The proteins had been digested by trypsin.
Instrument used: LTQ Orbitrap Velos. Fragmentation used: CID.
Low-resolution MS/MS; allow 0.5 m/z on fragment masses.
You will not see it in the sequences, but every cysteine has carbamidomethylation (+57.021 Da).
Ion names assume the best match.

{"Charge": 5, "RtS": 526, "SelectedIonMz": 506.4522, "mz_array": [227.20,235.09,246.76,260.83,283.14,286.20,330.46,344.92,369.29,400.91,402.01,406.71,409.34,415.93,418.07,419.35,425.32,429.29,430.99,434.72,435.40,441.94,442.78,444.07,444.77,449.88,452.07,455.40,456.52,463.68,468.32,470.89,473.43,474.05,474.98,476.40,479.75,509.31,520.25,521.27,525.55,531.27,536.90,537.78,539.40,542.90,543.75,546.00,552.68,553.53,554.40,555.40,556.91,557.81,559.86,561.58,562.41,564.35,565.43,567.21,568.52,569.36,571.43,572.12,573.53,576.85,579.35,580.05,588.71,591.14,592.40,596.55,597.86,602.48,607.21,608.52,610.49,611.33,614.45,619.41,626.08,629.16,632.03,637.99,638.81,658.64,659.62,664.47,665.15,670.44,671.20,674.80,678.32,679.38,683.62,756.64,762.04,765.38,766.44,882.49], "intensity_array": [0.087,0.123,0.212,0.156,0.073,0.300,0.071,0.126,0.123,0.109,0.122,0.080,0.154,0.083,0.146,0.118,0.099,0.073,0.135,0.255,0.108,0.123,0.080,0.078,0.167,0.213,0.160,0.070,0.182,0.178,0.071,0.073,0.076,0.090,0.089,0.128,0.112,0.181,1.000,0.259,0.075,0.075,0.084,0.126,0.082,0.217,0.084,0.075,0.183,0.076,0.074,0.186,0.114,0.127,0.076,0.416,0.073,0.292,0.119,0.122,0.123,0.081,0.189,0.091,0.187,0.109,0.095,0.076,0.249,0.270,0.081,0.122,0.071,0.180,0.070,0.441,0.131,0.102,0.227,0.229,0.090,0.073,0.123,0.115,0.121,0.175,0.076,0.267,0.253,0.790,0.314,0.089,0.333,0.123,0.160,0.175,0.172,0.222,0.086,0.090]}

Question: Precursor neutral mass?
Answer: By the relation M = (m/z − 1.00728) × 5, M is 2527.225 Da.

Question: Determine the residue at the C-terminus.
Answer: Lysine (K).

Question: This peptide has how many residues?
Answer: Residues: 23.

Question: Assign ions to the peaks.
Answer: 286.20 = b2 | 409.34 = b7^2 | 520.25 = b4 | 521.27 = b4 iso1 | 670.44 = y19^3 | 678.32 = y7 | 679.38 = y7 iso1 | 765.38 = y8 | 766.44 = y8 iso1 | 882.49 = b15^2

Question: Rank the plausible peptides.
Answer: REPHPAEAEKQQPQHSSSSNGVK
ID confidence: near certain, 99%

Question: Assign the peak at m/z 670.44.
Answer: The signal at m/z 670.44 is annotated y19^3: the last 19 residues (PAEAEKQQPQHSSSSNGVK), charge 3+.

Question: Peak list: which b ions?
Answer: b2, b4, b7 and b15.

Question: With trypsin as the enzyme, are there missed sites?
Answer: The number of missed sites is 2: after R1 and K10.